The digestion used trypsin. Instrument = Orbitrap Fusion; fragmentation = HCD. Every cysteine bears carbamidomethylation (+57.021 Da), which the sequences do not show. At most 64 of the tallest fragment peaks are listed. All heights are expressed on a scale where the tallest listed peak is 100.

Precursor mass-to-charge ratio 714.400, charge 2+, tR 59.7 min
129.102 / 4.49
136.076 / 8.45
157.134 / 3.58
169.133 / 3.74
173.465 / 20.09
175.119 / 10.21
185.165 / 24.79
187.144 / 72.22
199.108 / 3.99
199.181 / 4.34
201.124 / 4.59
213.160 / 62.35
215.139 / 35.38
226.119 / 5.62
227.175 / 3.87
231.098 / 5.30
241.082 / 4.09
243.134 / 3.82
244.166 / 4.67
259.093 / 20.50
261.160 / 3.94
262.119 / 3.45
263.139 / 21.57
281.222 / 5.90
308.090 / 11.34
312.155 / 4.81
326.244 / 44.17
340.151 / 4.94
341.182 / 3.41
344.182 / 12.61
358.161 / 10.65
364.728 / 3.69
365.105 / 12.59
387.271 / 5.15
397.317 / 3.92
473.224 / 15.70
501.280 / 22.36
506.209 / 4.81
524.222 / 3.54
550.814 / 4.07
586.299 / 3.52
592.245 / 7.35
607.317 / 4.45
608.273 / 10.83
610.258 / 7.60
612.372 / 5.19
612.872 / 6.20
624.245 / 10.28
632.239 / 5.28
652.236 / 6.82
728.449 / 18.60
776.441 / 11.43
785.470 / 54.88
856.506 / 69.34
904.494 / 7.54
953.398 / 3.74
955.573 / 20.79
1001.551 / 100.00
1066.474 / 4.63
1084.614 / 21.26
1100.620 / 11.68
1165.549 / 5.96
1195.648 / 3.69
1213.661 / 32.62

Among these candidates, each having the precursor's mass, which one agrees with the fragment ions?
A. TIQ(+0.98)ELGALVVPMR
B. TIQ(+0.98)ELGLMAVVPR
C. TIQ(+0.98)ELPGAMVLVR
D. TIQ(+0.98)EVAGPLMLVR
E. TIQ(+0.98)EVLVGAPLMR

TIQ(+0.98)EVAGPLMLVR (D).

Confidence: secure
What each peak is:
175.119  y1
185.165  int LV-CO
187.144  a2
213.160  int LV
215.139  b2
226.119  int AGP
231.098  int Q(+0.98)E-CO
241.082  int Q(+0.98)E-H2O
243.134  int IQ(+0.98)
259.093  int Q(+0.98)E
340.151  int Q(+0.98)EV-H2O
344.182  b3
358.161  int Q(+0.98)EV
364.728  y6 2+
387.271  y3
473.224  b4
501.280  y4-NH3
728.449  y6
785.470  y7
856.506  y8
955.573  y9
1084.614  y10
1195.648  y11-H2O
1213.661  y11